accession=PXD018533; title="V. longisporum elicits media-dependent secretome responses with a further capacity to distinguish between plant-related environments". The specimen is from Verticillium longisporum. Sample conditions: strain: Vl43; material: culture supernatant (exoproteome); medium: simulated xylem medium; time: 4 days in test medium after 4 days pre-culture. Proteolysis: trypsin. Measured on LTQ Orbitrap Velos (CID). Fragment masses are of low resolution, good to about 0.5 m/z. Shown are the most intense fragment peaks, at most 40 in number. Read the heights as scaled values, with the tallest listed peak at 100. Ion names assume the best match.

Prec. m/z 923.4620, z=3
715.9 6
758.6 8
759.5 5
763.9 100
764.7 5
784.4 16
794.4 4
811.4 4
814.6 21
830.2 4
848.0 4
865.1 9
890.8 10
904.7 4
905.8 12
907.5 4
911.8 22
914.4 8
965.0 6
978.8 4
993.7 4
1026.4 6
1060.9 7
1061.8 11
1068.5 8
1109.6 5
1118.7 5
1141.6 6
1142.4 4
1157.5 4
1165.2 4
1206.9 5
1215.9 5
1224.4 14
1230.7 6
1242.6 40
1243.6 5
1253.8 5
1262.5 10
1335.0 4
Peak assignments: 763.9 y_13^2+, 814.6 y_14^2+, 865.1 y_15^2+, 965.0 y_17^2+, 993.7 y_18^2+, 1118.7 y_20^2+, 1141.6 b_11, 1242.6 b_12, 1262.5 b_23^2+, 1142.4 b_11 iso1, 1243.6 b_12 iso1
Leading candidate: SAVFQYSGSLTTPPC(+57.02)TQNIAWNVVK, 90%
Modifications: carbamidomethylation on C15
Formula: C124H190N32O38S
Theoretical neutral mass: 2767.3640 Da
Precursor mass error: +0.1 ppm
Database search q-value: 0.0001
Observed mass: 2767.364 Da
Residues the ladder does not order: S1-Q5, Y6-S7, S9-L10, P13-V23, V24-K25